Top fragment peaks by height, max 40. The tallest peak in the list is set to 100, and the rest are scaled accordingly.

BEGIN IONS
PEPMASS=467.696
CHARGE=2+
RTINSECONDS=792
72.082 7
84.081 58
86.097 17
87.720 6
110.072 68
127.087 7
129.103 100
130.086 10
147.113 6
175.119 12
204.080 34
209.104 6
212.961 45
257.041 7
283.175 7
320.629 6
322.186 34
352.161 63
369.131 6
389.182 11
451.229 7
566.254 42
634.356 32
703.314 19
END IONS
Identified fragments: 110.072 immonium H; 175.119 y1; 204.080 a2; 209.104 int. AH; 322.186 y2; 352.161 y5²⁺; 369.131 b3; 451.229 y3; 566.254 y4; 703.314 y5
Putative peptide: C(+57.02)AHDEFR [secure, 99%]
Matched intensity: 48%
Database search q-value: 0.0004
Source protein: Uncharacterized protein (DPMN_171593, A0A9D4E1G3)
Position in protein: 206-212
Taxon: Dreissena polymorpha

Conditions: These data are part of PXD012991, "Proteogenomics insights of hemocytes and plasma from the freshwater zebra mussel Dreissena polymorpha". Biological source: Dreissena polymorpha. Digestion enzyme: trypsin. Spectrometer: Q Exactive.